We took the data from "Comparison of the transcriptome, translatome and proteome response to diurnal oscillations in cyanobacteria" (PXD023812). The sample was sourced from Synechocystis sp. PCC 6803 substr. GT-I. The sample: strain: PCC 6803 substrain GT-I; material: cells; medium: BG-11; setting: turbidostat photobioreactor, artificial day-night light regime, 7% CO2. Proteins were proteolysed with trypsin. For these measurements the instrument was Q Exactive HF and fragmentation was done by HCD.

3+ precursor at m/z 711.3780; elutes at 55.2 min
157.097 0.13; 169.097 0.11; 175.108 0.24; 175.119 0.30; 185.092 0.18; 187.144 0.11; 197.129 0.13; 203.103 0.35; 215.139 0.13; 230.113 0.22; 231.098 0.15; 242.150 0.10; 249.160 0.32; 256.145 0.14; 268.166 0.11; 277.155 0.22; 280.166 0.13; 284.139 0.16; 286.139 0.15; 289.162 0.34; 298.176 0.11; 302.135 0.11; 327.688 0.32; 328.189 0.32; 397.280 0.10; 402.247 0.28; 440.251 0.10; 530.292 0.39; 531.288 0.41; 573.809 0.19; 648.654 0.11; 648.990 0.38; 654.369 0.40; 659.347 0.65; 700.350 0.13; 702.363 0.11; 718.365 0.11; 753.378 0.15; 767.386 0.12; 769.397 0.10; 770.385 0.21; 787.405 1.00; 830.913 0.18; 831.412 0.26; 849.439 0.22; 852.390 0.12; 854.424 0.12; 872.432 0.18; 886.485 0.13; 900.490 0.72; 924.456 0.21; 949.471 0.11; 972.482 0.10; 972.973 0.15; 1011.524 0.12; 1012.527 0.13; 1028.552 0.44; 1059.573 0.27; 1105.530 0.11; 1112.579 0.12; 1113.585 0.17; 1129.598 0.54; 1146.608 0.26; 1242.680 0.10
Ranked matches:
1) TTTELTAATLTQLQQEINR (confidence 0.99)
Formula: C89H154N26O34
Share of listed intensity explained: 54%
Bond coverage: 12 of 18
Residues the ladder does not order: T3-A7, A8-T9
Assignments: 175.119 (y1), 289.162 (y2), 402.247 (y3), 531.288 (y4), 659.347 (y5), 787.405 (y6), 900.490 (y7), 1028.552 (y8), 1129.598 (y9), 1242.680 (y10), 203.103 (b2), 718.365 (b7), 769.397 (y6-H2O), 770.385 (y6-NH3), 1011.524 (y8-NH3), 1112.579 (y9-NH3), 185.092 (b2-H2O), 286.139 (b3-H2O), 700.350 (b7-H2O), 872.432 (b9-H2O), 175.108 (a2), 187.144 (int LT-CO), 197.129 (int LT-H2O), 215.139 (int LT), 230.113 (int TQ), 231.098 (int TE), 242.150 (int QL), 1012.527 (y8-NH3 isotope)